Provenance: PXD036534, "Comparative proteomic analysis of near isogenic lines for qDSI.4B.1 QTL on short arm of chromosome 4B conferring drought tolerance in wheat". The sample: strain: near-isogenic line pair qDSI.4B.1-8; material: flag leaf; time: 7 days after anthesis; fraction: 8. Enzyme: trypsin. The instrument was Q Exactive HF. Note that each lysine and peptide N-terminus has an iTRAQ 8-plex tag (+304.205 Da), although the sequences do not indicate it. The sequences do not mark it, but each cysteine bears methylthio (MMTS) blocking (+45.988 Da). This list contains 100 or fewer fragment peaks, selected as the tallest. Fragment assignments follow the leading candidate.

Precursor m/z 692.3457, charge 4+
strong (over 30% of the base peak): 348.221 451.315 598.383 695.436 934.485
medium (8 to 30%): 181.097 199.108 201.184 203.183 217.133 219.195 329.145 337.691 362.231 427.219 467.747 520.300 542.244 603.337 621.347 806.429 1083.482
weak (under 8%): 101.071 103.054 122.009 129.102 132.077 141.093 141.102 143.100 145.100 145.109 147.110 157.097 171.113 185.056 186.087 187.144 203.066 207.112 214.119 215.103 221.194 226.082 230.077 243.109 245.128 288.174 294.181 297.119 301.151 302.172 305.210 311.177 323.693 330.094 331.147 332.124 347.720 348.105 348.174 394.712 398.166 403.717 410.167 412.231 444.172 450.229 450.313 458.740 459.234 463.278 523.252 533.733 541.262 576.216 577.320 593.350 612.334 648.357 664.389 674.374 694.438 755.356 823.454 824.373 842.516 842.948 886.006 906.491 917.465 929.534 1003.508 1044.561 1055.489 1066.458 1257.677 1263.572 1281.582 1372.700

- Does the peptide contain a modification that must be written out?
  The answer is no.

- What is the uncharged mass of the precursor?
  2765.354 Da, from (m/z − 1.00728) × 4.

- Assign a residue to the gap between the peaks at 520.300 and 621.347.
  Taking the difference yields 101.047, in agreement with threonine (T), residue mass 101.048.

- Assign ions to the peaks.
  y1 = 451.32, y2 = 598.38, y3 = 695.44, y3^2 = 348.22, y5 = 929.53, y6 = 1044.56, y9 = 1257.68, y10 = 1372.70, b1 = 362.23, b2 = 463.28, b3 = 520.30, b4 = 621.35, b6 = 806.43, b7 = 934.49, b8 = 1083.48, b10 = 1281.58, b4-H2O = 603.34, b5-H2O = 674.37, b7-NH3 = 917.47, b8-NH3 = 1066.46, b10-H2O = 1263.57, a4 = 593.35, a7 = 906.49, a8 = 1055.49, internal GV-CO = 129.10, internal GV = 157.10, internal PT-CO = 171.11, internal PT-H2O = 181.10, internal DS-H2O = 185.06, internal AN = 186.09, internal PT = 199.11, internal DS = 203.07, internal GGV = 214.12, internal VD = 215.10, internal FP-CO = 217.13, internal DGG = 230.08, internal NQ = 243.11, internal FP = 245.13, internal DGGV = 329.15, internal CPT-H2O = 330.09, internal CPT = 348.11, internal PTID = 427.22, internal PTIDGG = 541.26, Imm-Q = 101.07, whole tag = 305.21

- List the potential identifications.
  GTGTANQCPTIDGGVDSFPFK
Est. probability: 0.99

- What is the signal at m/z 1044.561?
  The signal at m/z 1044.561 is annotated y6: the last 6 residues (DSFPFK), charge 1+.

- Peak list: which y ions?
  y1, y2, y3, y5, y6, y9 and y10.

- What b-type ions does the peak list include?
  b1, b2, b3, b4, b6, b7, b8 and b10.

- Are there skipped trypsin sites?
  No missed sites.